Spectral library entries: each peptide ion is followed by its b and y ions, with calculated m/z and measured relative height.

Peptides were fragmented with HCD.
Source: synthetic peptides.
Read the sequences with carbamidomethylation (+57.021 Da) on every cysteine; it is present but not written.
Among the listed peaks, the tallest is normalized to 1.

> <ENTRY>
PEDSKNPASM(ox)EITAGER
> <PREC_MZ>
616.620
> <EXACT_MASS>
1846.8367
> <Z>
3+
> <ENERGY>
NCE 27
Ion m/z	Abund	assignment
1291.595	0.052	y12+
1202.499	0.054	b11+
1177.552	0.130	y11+
1080.499	0.029	y10+
1009.462	0.458	y9+
926.421	0.068	b9+
922.430	0.163	y8+
875.899	0.556	y16++
839.389	0.110	b8+
811.378	0.893	y15++
775.394	0.367	y7+
768.352	0.027	b7+
753.865	0.193	y14++
744.338	0.025	b14++
710.348	0.061	y13++
708.819	0.084	b13++
671.299	0.178	b6+
658.295	0.247	b12++
646.352	0.454	y6+
601.753	0.614	b11++
589.280	0.593	y11++
557.257	0.180	b5+
537.232	0.115	b10++
533.268	1.000	y5+
505.235	0.214	y9++
463.714	0.122	b9++
461.719	0.076	y8++
432.220	0.257	y4+
429.162	0.029	b4+
420.198	0.408	b8++
384.680	0.028	b7++
361.183	0.172	y3+
342.130	0.161	b3+
267.138	0.013	y5++
227.103	0.457	b2+
175.119	0.090	y1+

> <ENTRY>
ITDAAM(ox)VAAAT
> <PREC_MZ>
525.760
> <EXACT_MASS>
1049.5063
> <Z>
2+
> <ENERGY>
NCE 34
Ion m/z	Abund	assignment
860.418	0.044	b9+
789.381	0.135	b8+
718.344	0.332	b7+
619.276	0.394	b6+
472.240	0.112	b5+
401.203	0.069	b4+
330.166	0.082	b3+
215.139	0.286	b2+
191.103	0.387	y2+
120.066	1.000	y1+

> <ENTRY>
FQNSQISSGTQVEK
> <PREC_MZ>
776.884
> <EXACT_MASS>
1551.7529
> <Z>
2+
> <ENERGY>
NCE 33
Ion m/z	Abund	assignment
1277.633	0.360	y12+
1277.612	0.360	b12+
1163.590	0.213	y11+
1076.558	0.128	y10+
1050.485	0.004	b10+
948.500	0.478	y9+
835.416	1.000	y8+
805.384	0.010	b7+
748.384	0.278	y7+
718.352	0.045	b6+
703.350	0.004	y13++
661.352	0.209	y6+
605.268	0.067	b5+
604.330	0.074	y5+
503.282	0.107	y4+
477.209	0.135	b4+
390.177	0.172	b3+
375.224	0.160	y3+
276.134	0.793	b2+
147.113	0.099	y1+

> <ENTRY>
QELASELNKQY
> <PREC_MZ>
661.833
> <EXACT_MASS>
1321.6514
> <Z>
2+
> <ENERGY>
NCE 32
Ion m/z	Abund	assignment
1194.600	0.023	y10+
1065.557	0.241	y9+
1013.526	0.072	b9+
952.473	0.312	y8+
881.436	0.437	y7+
794.404	0.146	y6+
771.388	0.303	b7+
665.362	0.224	y5+
658.304	0.057	b6+
571.296	0.082	b10++
552.278	0.300	y4+
529.262	0.029	b5+
507.267	0.084	b9++
442.230	0.105	b4+
438.235	0.461	y3+
371.193	0.570	b3+
310.140	0.295	y2+
258.108	1.000	b2+
182.081	0.261	y1+

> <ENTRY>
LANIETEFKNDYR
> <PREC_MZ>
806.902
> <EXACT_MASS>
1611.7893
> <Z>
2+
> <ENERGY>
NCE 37
Ion m/z	Abund	assignment
1499.713	0.004	y12+
1428.675	0.034	y11+
1314.632	0.072	y10+
1275.622	0.014	b11+
1201.548	0.376	y9+
1072.506	0.369	y8+
971.458	0.150	y7+
842.416	0.224	y6+
750.360	0.012	y12++
714.841	0.020	y11++
695.347	0.133	y5+
657.820	0.030	y10++
601.278	0.028	y9++
567.252	0.107	y4+
541.298	0.010	b5+
536.757	0.029	y8++
486.233	0.005	y7++
453.209	0.036	y3+
421.711	0.013	y6++
412.255	0.035	b4+
338.182	1.000	y2+
299.171	0.485	b3+
185.128	0.236	b2+
175.119	0.104	y1+